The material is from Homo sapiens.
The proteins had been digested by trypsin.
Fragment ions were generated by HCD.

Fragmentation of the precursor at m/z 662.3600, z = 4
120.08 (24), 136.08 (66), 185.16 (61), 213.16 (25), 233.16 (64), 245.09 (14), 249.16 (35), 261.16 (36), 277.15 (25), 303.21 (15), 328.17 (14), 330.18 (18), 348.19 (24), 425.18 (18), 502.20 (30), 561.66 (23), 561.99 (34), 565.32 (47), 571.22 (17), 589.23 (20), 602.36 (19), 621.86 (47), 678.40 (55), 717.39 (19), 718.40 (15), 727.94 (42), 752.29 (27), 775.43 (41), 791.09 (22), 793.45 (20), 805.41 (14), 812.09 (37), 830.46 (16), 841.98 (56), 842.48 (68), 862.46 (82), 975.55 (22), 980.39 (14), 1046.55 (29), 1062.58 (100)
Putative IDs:
1. IVPM[+15.9949]EQSYPMVLLGNKIDLADRK: 0.90
Molecular formula: C117H196N30O35S2; Theoretical neutral mass: 2645.3921 Da; Error: +7.1 ppm; Intensity explained: 55%; Bond coverage: 10 of 22; From protein: Ras-related protein Rab-7b (RAB7B, Q96AH8); Location: 110-132; Neutral mass: 2645.411 Da; Residues the ladder does not order: I1-V2, P3-Y8, G14-I17, L19-D21, R22-K23
Interpreted peaks:
m/z 303.21: y2 +RK
m/z 602.36: y5 +LAD
m/z 717.39: y6 +D
m/z 565.32: y10(2+)
m/z 621.86: y11(2+) +L
m/z 678.40: y12(2+) +L
m/z 727.94: y13(2+) +V
m/z 793.45: y14(2+) +M
m/z 841.98: y15(2+) +P
m/z 561.66: y15(3+)
m/z 812.09: y21(3+)
m/z 213.16: b2 +IV
m/z 185.16: a2
m/z 245.09: internal PM[+15.9949]
m/z 328.17: internal PMV
m/z 502.20: internal PM[+15.9949]EQ
m/z 589.23: internal PM[+15.9949]EQS
m/z 752.29: internal PM[+15.9949]EQSY
m/z 136.08: imm Y
m/z 561.99: y15(3+)+i
m/z 842.48: y15(2+)+i